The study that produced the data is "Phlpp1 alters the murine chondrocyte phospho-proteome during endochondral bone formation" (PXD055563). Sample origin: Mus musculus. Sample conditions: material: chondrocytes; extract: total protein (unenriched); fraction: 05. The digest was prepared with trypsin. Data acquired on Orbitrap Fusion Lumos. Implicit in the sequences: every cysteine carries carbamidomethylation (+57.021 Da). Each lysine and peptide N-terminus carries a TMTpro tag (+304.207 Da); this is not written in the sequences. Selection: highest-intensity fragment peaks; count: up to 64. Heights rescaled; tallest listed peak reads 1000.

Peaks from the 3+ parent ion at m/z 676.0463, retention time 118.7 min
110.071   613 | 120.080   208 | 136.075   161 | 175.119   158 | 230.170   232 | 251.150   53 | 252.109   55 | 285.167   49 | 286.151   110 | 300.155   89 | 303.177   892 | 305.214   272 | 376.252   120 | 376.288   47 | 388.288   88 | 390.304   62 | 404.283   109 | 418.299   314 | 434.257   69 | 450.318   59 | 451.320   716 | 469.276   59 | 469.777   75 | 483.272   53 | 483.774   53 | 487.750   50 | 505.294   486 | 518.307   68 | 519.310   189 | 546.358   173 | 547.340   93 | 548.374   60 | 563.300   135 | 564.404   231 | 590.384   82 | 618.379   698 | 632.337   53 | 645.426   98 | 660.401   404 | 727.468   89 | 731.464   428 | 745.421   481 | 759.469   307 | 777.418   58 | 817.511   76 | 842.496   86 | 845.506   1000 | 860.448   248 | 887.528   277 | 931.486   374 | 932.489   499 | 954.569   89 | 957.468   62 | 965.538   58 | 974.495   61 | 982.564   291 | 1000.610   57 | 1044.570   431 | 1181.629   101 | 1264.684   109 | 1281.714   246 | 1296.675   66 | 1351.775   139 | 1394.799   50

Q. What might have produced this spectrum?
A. {"AEIINHLADLLTDQR": "99%"}

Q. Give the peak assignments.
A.
imm H 110.071
y(1) 175.119
internal HL 251.150
internal NH 252.109
y(2)-H2O 285.167
y(2)-NH3 286.151
internal LAD 300.155
y(2) 303.177
intact tag 305.214
b(1) 376.252
b(6)-NH3++ 483.272
b(6)-NH3++ iso1 483.774
b(2) 505.294
a(3) 590.384
b(3) 618.379
y(5) 632.337
b(4) 731.464
y(6) 745.421
a(5) 817.511
b(5) 845.506
y(7) 860.448
y(8) 931.486
a(6) 954.569
b(6)-NH3 965.538
b(6) 982.564
y(9) 1044.570
y(10) 1181.629
b(9)-NH3 1264.684
b(9) 1281.714
b(10) 1394.799

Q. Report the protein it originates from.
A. Delta-1-pyrroline-5-carboxylate synthase (Aldh18a1, Q9Z110), residues 386 to 400.